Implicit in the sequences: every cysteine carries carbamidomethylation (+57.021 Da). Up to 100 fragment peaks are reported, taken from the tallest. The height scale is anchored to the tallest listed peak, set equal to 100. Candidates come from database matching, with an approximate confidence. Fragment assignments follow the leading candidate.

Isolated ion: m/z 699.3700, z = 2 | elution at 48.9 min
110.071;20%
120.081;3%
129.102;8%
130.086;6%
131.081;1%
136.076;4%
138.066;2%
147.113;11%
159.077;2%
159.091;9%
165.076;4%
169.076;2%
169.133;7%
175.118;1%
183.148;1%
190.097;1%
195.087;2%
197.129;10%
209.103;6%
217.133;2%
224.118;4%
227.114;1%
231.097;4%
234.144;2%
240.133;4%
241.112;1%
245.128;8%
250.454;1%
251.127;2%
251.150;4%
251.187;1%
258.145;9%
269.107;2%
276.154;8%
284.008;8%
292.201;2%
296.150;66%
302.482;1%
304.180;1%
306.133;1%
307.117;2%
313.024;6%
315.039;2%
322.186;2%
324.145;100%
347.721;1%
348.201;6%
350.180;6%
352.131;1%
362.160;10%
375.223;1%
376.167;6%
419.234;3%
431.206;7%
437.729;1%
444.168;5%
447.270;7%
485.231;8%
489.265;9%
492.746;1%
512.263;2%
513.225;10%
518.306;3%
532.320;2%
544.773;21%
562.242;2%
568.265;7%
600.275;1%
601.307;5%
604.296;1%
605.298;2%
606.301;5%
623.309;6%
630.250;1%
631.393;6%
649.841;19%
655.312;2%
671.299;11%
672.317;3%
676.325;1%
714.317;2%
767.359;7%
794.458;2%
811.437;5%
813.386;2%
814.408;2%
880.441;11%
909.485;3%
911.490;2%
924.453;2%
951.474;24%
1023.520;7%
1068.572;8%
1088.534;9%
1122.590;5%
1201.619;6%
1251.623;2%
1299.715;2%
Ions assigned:
ion	m/z
y1 +K	147.113
y2 +E	276.154
y3 +V	375.223
y4 +N	489.265
y5 +D	604.296
y6 +Y	767.359
y7 +L	880.441
y8 +A	951.474
y9 +H	1088.534
y9++	544.773
y10 +L	1201.619
y10++	601.307
y11++ +P	649.841
b2 +VP	197.129
b4 +LH	447.270
b5 +A	518.306
b6 +L	631.393
b7 +Y	794.458
b8 +D	909.485
b9 +N	1023.520
b9++	512.263
b10 +V	1122.590
b11 +E	1251.623
y1-H2O	129.102
y1-NH3	130.086
y2-H2O	258.145
b3-H2O	292.201
a2	169.133
int. LHA	322.186
int. PLH	348.201
int. PLHAL	532.320
H immonium	110.071
Y immonium	136.076
Hits:
1) VPLHALYDNVEK 90%
Chemical formula: C64H100N16O19; Calculated mass: 1396.7351 Da; Precursor mass error: -6.9 ppm; Explained intensity: 39%; Backbone bonds with an ion: 11 of 11; Species: Homo sapiens; Neutral mass: 1396.725 Da; Residues the ladder does not order: none

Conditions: Sample from Homo sapiens. The data were collected using HCD fragmentation.